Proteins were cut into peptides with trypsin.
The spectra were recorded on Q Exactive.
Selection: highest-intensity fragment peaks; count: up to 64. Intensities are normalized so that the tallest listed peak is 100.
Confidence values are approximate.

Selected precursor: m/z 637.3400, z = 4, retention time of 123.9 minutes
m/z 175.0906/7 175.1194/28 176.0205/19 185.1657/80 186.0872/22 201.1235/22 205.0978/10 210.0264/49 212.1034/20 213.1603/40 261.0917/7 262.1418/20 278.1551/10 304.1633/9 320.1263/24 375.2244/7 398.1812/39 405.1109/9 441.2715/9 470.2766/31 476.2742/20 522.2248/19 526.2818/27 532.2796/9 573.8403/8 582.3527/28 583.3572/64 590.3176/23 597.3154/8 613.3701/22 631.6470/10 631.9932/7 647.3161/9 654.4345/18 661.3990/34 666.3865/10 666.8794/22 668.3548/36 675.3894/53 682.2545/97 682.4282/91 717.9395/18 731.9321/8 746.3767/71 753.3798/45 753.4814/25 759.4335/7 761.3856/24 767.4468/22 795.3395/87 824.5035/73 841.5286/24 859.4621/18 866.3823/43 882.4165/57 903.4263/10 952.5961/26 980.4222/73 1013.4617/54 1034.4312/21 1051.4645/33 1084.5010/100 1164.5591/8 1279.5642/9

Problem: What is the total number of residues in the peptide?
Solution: Length: 22 residues.

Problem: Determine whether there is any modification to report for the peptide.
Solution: None to report.

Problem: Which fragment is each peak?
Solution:
262.1418	y2 +DK
375.2244	y3 +I
476.2742	y4 +T
590.3176	y5 +N
753.3798	y6 +Y
882.4165	y7 +E
1013.4617	y8 +M
1084.5010	y9 +A
470.2766	b4
583.3572	b5 +L
682.4282	b6 +V
824.5035	b8 +AA
952.5961	b9 +K
582.3527	b11^2 +PN
675.3894	b12^2 +W
731.9321	b13^2 +I
767.4468	b14^2 +A
573.8403	b11-17^2
666.3865	b12-18^2
666.8794	b12-17^2
654.4345	a6
398.1812	int. PNW
526.2818	int. KPNW

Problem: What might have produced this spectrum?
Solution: VRDVLVAAKPNWIAMEYNTIDK, probability 99%
Probable second peptide in the scan: LVGFDVDIANALC[Carbamidomethyl]DEMK (3+), giving b2 213.1603, y2 278.1551, y4 522.2248, b5 532.2796, y5 682.2545, b7 746.3767, y6 795.3395, b8 859.4621, y7 866.3823, y8 980.4222, y9 1051.4645, y11 1279.5642